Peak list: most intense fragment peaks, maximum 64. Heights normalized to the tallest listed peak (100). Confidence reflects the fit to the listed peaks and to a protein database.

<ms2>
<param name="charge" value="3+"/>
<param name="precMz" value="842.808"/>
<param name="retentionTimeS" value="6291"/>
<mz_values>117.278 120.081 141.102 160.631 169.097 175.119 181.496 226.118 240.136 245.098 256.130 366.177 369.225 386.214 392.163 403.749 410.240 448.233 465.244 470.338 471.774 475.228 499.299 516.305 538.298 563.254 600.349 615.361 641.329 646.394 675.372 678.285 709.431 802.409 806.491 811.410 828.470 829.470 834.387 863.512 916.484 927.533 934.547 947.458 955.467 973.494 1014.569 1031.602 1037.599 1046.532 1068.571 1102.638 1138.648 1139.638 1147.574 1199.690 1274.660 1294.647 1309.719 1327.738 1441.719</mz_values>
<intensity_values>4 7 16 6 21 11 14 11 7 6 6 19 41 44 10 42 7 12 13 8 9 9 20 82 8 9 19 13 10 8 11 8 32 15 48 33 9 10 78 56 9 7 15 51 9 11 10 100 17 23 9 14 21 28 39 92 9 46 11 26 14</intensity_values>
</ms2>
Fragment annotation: 175.119 -> y1 +R | 386.214 -> y4 +PGG | 499.299 -> y5 +L | 709.431 -> y7 +PL | 806.491 -> y8 +P | 403.749 -> y8(2+) | 863.512 -> y9 +G | 934.547 -> y10 +A | 1031.602 -> y11 +P | 516.305 -> y11(2+) | 1102.638 -> y12 +A | 1199.690 -> y13 +P | 600.349 -> y13(2+) | 973.494 -> b12 | 1014.569 -> y11-NH3 | 256.130 -> b3-H2O | 641.329 -> b8-H2O | 1068.571 -> b13-H2O | 1309.719 -> b16-H2O | 141.102 -> int AP-CO | 169.097 -> int AP | 226.118 -> int GAP | 240.136 -> int APA
Sequence: SSVSGAGLLGSGLLGAPAPAGPPLLPGGR (90%)
Modified residues: none; Chemical formula: C112H188N32O34; Matched intensity: 51%; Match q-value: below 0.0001; Organism: Toxoplasma gondii; Residues the ladder does not order: S1-G12, L13-A16, P23-L24, P26-G28
Probably co-isolated: M[Oxidation]PFFTVLGVDDWSR, charge 2, m/z 843.40; its peaks: 245.098 -> b2 | 392.163 -> b3 | 448.233 -> y3 | 563.254 -> y4 | 678.285 -> y5 | 947.458 -> y8 | 1046.532 -> y9 | 1147.574 -> y10 | 1294.647 -> y11 | 1441.719 -> y12

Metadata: The sample was sourced from Toxoplasma gondii ME49. Sample conditions: strain: ME49; extract: in-gel tryptic digest. Proteins were cut into peptides with trypsin. Instrument for these spectra: Orbitrap Eclipse.